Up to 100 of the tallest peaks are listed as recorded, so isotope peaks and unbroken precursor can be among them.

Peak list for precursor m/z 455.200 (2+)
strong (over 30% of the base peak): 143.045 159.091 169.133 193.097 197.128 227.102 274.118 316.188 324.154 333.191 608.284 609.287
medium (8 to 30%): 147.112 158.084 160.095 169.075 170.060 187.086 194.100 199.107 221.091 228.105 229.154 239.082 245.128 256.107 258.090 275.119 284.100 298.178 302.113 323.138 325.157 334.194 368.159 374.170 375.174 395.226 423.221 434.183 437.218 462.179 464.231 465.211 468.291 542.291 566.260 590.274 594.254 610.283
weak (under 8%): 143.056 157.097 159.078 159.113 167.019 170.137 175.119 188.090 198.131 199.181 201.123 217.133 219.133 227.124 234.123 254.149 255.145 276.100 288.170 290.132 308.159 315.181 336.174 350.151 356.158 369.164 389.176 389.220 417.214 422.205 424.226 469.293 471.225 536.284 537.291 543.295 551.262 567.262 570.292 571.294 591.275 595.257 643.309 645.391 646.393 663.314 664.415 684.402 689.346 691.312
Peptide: DWGSMWK
Chance of being right: 95%
Calculated monoisotopic mass: 908.3851 Da
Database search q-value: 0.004
Protein match: Dedicator of cytokinesis protein 4 (Dock4, A0A8I5ZNR8)
Neutral mass: 908.385 Da
Labelled peaks:
y1: 147.112
imm. W: 159.091
imm. W M+1: 160.095
GSM-H2O internal: 258.090
a2: 274.118
a2 M+1: 275.119
GSM internal: 276.100
b2-H2O: 284.100
b2: 302.113
y2-H2O: 315.181
y2: 333.191
y2 M+1: 334.194
y6-NH3++: 389.176
WGSM internal: 462.179
y3: 464.231
y4: 551.262
y5-H2O: 590.274
y5-H2O M+1: 591.275
y5: 608.284
y5 M+1: 609.287

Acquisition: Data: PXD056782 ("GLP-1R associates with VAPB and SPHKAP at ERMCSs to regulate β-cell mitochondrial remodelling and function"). The biological material was derived from Rattus norvegicus. The study asks how the activated GLP-1 receptor in pancreatic beta cells links to mitochondrial remodelling. Anti-FLAG co-immunoprecipitates from rat INS-1 832/3 cells stably expressing SNAP/FLAG-tagged human GLP-1R were analysed by label-free LC-MS/MS to define receptor interactors under vehicle versus brief agonist stimulation. The proteins were cleaved with trypsin. Measured on Q Exactive (HCD).